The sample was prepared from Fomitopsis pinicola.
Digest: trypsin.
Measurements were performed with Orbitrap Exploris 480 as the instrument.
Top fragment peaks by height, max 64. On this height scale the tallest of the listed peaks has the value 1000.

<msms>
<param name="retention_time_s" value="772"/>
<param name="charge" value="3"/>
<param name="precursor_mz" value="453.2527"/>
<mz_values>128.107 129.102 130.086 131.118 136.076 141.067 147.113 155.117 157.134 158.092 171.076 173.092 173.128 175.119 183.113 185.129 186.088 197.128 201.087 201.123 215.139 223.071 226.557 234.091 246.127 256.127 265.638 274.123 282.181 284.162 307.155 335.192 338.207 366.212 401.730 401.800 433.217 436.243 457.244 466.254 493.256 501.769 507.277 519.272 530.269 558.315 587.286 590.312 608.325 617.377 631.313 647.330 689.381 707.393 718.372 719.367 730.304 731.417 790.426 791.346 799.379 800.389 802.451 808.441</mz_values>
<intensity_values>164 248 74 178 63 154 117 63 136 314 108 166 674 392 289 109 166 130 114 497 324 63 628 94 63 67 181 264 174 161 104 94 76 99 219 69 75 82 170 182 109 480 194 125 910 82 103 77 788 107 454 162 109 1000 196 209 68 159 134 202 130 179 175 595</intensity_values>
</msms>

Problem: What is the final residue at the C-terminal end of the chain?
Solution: That is arginine (R).

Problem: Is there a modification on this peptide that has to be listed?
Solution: No, none.

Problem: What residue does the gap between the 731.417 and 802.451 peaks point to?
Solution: The gap amounts to 71.034; the matching residue is alanine (A) at residue mass 71.037.

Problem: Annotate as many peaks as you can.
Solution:
* 158.092 = y1-NH3
* 175.119 = y1
* 215.139 = a2
* 338.207 = b3-H2O
* 366.212 = y6++
* 401.730 = y7++
* 457.244 = y8-H2O++
* 466.254 = y8++
* 493.256 = y9-NH3++
* 501.769 = y9++
* 519.272 = b10-H2O++
* 558.315 = y10++
* 617.377 = y5
* 731.417 = y6
* 802.451 = y7

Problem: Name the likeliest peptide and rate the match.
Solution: ELLAEANGEKKR - near certain, 99%
Probably mixed in: IC[+57.0215]TPGSGGR (2+), giving b2 274.123, y5 433.217, y6 530.269, y7 631.313, y8 791.346